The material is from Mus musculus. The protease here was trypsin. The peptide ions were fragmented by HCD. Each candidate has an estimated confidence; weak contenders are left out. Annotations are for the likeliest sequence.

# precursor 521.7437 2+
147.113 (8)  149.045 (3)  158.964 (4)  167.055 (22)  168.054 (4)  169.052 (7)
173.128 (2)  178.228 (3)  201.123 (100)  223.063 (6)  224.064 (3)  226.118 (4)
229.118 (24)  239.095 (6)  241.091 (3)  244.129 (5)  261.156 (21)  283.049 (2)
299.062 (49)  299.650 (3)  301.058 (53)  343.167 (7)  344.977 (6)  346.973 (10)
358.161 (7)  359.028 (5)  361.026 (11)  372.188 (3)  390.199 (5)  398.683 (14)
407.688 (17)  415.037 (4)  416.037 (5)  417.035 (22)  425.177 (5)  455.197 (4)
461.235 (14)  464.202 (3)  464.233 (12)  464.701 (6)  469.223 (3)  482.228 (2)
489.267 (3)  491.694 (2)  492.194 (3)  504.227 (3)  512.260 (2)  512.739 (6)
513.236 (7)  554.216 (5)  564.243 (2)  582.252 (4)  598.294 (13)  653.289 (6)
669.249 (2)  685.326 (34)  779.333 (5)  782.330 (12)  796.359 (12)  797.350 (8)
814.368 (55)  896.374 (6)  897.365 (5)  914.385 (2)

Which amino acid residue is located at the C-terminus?
It is lysine (K).

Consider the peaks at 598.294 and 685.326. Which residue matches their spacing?
Taking the difference yields 87.032, in agreement with serine (S), residue mass 87.032.

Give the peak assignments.
  147.113 y1
  201.123 a2
  229.118 b2
  244.129 y2-17
  261.156 y2
  299.650 y5^2
  343.167 y6^2
  358.161 b3
  372.188 y3-18
  390.199 y3
  398.683 y7-18^2
  407.688 y7^2
  425.177 ESHA internal
  461.235 y4
  464.233 y8^2
  512.739 parent-18^2
  513.236 parent-17^2
  564.243 b5-18
  582.252 b5
  598.294 y5
  653.289 b6
  685.326 y6
  782.330 b7
  796.359 y7-18
  814.368 y7
  896.374 b8

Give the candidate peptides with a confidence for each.
DIESHAENK (confidence 99%)

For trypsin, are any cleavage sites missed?
No site was missed.

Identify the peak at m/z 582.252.
The ion at m/z 582.252 is b5, corresponding to the first 5 residues (DIESH), charge 1+.